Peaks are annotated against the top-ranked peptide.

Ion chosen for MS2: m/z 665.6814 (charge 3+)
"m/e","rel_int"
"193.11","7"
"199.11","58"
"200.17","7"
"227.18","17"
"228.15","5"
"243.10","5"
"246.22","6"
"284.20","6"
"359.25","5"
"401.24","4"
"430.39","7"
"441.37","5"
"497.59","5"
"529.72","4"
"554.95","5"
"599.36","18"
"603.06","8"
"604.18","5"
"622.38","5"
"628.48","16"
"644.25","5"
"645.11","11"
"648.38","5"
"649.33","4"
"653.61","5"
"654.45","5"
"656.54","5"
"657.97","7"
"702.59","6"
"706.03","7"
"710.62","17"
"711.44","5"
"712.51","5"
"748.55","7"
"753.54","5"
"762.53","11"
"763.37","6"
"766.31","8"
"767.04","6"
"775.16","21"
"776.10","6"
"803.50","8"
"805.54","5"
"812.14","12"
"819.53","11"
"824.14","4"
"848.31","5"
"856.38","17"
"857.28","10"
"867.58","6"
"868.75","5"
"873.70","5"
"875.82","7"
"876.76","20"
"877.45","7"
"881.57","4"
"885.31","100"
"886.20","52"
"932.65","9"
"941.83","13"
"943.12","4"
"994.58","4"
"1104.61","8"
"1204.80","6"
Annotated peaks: y2+ +VK = 246.22, y3+ +L = 359.25, y4+ +A = 430.39, y7+ +HHV = 803.50, y8+ +E = 932.65, y11+ +TNG = 1204.80, y11++ = 603.06, y12++ +T = 653.61, y13++ +N = 710.62, y14++ +E = 775.16, y15++ +Y = 856.38, y16++ +G = 885.31, y17++ +I = 941.83, y17+++ = 628.48, b2+ +II = 227.18, b3+ +G = 284.20, a2+ = 199.11, y14-H2O++ or y14-NH3++ = 766.31
Possible identities:
  IIGYENTTNGEHHVALVK, 0.99
Modifications: none
Elemental formula: C88H139N25O28
Precursor mass error: +0.1 ppm
Bonds covered: 12 of 17
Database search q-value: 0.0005
Source protein: Riboflavin biosynthesis protein RibBA (ribBA, B8I3K8)
Taxon: Ruminiclostridium cellulolyticum

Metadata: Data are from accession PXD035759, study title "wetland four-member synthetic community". Cell pellets lysed in SDS/DTT buffer at 60 °C, TCA/acetone precipitation, filter-aided sample preparation with Trypsin/LysC digestion; 2D-LC-MS/MS, label-free, on an Orbitrap instrument. Sample conditions: organism: Ruminiclostridium cellulolyticum + Desulfovibrio vulgaris + Methanospirillum hungatei + Methanosaeta concilii; strain: H10 + Hildenborough + JF-1 + GP6; material: cells (quad-culture cell pellet); medium: modified VM medium with 10 g/L cellulose. Proteins were digested with trypsin. Mass spectrometer: LTQ Orbitrap Elite. Fragmentation method: HCD. Expect fragment mass errors of up to 0.5 m/z.